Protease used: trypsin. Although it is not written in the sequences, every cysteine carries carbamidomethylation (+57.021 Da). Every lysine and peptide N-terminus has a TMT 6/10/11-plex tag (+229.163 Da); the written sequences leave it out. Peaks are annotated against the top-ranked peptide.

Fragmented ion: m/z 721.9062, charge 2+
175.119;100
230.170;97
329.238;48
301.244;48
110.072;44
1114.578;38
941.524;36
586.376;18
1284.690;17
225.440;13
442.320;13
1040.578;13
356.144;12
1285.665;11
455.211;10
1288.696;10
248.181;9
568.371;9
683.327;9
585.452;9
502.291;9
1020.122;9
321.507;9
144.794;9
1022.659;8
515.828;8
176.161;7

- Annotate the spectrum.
  175.119 -> y1 | 230.170 -> intact tag | 301.244 -> a1 | 329.238 -> b1 | 356.144 -> internal PEE | 442.320 -> b2 | 455.211 -> internal PEEV | 502.291 -> y4 | 568.371 -> b4-H2O | 586.376 -> b4 | 683.327 -> internal PEEVLD | 941.524 -> b7 | 1040.578 -> b8 | 1114.578 -> y10

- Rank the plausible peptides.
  {"VLGSPEEVLDR": "near certain, 99%"}

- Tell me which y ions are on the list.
  y1, y4 and y10.

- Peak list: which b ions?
  b1, b2, b4, b7 and b8.